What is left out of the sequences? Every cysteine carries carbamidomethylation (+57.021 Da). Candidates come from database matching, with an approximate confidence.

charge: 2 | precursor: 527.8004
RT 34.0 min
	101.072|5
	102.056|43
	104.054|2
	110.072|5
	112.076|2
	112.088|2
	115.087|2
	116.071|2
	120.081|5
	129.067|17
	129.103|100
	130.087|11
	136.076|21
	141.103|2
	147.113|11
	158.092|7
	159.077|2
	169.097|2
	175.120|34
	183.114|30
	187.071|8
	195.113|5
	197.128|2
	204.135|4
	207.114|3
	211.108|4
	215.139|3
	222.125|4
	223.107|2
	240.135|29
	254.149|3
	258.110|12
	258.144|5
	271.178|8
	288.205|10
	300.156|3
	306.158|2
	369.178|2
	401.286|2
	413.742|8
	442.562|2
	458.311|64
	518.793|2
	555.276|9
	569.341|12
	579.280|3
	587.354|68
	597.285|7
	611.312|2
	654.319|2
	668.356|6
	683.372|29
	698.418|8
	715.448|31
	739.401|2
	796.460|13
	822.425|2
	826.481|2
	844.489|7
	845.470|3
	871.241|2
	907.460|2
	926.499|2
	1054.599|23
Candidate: [-17.0265]-QVEKEGIIR (0.99)
PTMs: cyclisation to pyroglutamate on the N-terminus
Molecular formula: C46H79N13O15
Theoretical neutral mass: 1053.5819 Da
Mass error: +4.2 ppm
Explained intensity: 59%
Observed mass: 1053.586 Da
Order not shown by the fragments: Q1-V2
Annotation: {"Imm-Q": 101.072, "Imm-E": 102.056, "Imm-R-NH3": 112.088, "y1-NH3": 158.092, "int(EG-CO)": 159.077, "y1": 175.120, "a2": 183.114, "int(EG)": 187.071, "b2": 211.108, "int(EK-H2O)": 240.135, "int(EK)": 258.144, "y2-NH3": 271.178, "y2": 288.205, "int(EGI)": 300.156, "y3": 401.286, "y7-H2O++": 413.742, "y4": 458.311, "parent-H2O++": 518.793, "y5-H2O": 569.341, "b5-H2O": 579.280, "y5": 587.354, "b5": 597.285, "b6": 654.319, "y6-NH3": 698.418, "y6": 715.448, "y7-H2O": 826.481, "y7": 844.489, "parent": 1054.599}

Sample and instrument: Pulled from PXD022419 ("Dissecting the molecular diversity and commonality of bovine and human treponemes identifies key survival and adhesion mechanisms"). Recorded for this sample: material: cell pellet. The protease used was trypsin. The peptides were measured on Q Exactive.